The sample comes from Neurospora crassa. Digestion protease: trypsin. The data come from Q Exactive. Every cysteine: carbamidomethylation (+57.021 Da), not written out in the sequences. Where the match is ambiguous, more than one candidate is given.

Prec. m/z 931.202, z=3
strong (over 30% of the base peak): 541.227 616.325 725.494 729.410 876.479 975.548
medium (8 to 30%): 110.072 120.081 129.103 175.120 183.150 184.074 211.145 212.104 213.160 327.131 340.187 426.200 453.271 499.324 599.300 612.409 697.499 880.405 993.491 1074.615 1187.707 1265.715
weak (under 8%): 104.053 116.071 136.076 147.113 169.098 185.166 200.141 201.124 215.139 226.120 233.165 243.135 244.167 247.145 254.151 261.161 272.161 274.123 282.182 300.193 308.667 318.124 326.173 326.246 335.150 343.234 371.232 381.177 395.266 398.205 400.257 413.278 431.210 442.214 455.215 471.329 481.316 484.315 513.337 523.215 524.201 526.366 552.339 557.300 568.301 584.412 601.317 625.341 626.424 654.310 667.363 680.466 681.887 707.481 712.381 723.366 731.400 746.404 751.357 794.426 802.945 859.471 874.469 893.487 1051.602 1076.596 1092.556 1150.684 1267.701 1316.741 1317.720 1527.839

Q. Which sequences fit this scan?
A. {"KASLVLIPNDVDPIELVVFLPALCR": 0.99}

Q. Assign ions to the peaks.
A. 616.33 y5; 725.49 b7; 876.48 y7; 975.55 y8; 541.23 internal PNDVD; 729.41 y6; 340.19 internal PIE; 612.41 b6; 1074.62 y9; 183.15 internal IP-CO; 327.13 internal PND; 211.15 internal IP; 1265.72 b12; 175.12 y1; 599.30 y5-NH3; 499.32 b5; 120.08 immonium F; 453.27 internal PIEL; 426.20 internal PNDV; 212.10 internal PN; 1187.71 y10; 697.50 a7; 213.16 internal LV; 282.18 internal LPA; 455.22 internal DPIE; 1316.74 y11; 371.23 internal ASLV; 254.15 internal ASL-H2O; 413.28 internal SLVL; 243.14 internal IE; 681.89 b13 2+; 169.10 internal PA; 1150.68 b11; 326.17 internal DPI; 395.27 internal LPAL; 201.12 internal SL; 707.48 b7-H2O; 318.12 y2-NH3; 400.26 b4; 802.95 b15 2+; 185.17 internal LV-CO; 300.19 internal SLV; 471.33 a5; 335.15 y2; 552.34 internal PIELV; 272.16 internal ASL; 442.21 internal PALC; 215.14 internal IE-CO; 712.38 y6-NH3; 247.15 internal VF; 584.41 a6; 233.17 internal FL-CO; 308.67 y5 2+; 481.32 b5-H2O; 431.21 y3-NH3; 326.25 internal LVL; 274.12 internal LC; 261.16 internal FL; 200.14 b2

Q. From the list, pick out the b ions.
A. b2, b4, b5, b6, b7, b11, b12, b13 and b15.

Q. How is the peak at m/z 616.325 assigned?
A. m/z 616.325 represents y5, namely the last 5 residues (PALCR), charge 1+.

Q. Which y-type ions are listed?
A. y1, y2, y5, y6, y7, y8, y9, y10 and y11.